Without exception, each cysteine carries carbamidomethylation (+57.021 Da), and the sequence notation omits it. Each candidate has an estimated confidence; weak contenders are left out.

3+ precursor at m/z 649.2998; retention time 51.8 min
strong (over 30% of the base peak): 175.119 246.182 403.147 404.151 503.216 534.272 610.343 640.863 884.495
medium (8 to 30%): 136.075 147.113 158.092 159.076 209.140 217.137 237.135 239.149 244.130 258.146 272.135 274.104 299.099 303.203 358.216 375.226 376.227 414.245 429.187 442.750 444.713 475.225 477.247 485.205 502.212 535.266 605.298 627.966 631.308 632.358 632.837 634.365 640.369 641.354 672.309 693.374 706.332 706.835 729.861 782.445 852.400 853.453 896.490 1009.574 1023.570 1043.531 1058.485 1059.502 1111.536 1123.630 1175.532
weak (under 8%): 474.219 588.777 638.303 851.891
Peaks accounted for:
y1 175.119
y6 610.343
y8++ 444.713
y11 1175.532
y13++ 706.332
y15++ 851.891
b3 244.130
b6 672.309
b10 1058.485
y1-NH3 158.092
y11-CH4SO 1111.536
imm. Y 136.075
y13++ 13C 706.835
y15++ 13C 852.400
Top hit: SGVYQHVTGEMM(+15.99)GGHAIR, 55%; else SGVYQHVTGEM(+15.99)MGGHAIR, 35%
Precursor neutral mass: 1944.878 Da

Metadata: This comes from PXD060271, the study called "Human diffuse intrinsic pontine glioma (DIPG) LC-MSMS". Taxonomy: Homo sapiens. Cleavage enzyme: trypsin. Which instrument and fragmentation? Q Exactive HF and HCD.